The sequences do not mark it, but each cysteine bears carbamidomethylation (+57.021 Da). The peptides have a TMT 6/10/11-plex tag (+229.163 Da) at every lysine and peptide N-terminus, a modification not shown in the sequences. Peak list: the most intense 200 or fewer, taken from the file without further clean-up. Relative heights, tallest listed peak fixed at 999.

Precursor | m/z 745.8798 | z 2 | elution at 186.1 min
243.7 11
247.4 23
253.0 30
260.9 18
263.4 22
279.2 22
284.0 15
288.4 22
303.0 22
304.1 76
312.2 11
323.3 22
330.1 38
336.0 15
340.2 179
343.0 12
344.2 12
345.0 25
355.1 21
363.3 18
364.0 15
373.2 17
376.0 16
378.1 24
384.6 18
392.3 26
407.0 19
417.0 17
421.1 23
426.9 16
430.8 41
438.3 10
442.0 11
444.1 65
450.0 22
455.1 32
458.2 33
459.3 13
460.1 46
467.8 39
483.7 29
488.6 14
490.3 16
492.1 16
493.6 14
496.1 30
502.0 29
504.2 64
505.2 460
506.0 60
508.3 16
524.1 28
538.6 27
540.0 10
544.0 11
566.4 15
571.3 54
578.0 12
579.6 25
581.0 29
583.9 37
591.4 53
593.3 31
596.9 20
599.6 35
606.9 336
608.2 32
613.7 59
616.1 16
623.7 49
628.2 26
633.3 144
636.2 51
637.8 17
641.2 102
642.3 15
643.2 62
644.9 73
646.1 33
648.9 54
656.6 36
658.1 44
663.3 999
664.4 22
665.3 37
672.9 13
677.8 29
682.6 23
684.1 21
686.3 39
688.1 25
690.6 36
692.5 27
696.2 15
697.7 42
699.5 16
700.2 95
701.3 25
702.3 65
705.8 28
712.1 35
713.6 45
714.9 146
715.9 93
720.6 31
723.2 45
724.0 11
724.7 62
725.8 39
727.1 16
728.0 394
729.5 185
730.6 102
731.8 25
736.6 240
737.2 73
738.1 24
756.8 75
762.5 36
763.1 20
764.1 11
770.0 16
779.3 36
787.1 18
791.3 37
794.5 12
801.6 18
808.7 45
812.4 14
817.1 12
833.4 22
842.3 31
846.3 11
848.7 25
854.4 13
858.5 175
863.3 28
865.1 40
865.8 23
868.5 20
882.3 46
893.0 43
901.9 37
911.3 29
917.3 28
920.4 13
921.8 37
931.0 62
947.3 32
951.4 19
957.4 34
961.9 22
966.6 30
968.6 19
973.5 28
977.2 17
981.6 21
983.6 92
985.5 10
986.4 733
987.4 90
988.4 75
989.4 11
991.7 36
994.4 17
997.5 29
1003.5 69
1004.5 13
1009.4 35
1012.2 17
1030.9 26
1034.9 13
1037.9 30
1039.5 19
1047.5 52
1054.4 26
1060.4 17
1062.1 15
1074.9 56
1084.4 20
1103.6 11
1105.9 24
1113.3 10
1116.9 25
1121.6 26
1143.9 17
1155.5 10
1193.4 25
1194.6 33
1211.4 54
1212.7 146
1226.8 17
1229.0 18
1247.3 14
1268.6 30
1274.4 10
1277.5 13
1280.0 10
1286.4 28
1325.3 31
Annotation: y2 at 279.2, y4 at 505.2, y5 at 633.3, y9 at 1047.5, b5 at 729.5, b6 at 858.5, b7 at 986.4, b9 at 1212.7, b9-H2O at 1194.6, p-H2O^2+ at 736.6, b5 13C at 730.6, b7 13C at 987.4
Top candidate: DVPTSEQPELF
ID confidence: secure, 99%
Alternatives: none close
Modified residues: only the fixed ones
Formula: C64[13C]4H104N13[15N]O23
Intensity explained: 24%
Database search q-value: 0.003
From protein: Serine/threonine-protein phosphatase 2A 56 kDa regulatory subunit (Ppp2r5e, A0ABK0LBC2)
Location: 53-63
Protein's organism: Rattus norvegicus
Precursor neutral mass: 1489.745 Da
Specificity: one end was not made by the enzyme

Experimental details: Sampled organism(s): Rattus norvegicus. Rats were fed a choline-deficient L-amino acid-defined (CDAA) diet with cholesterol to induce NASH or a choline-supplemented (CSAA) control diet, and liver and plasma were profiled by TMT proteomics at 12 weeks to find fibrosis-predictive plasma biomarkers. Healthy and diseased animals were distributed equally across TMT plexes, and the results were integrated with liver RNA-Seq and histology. Experimental condition: strain: Han Wistar (RjHan:WI); time: 12 weeks on diet; diet: CDAA and CSAA animals mixed in one TMT plex. For digestion, trypsin was used. The fragmentation method was CID, and the measurements were made on Orbitrap Fusion Lumos. Fragment m/z values are accurate only to about 0.5.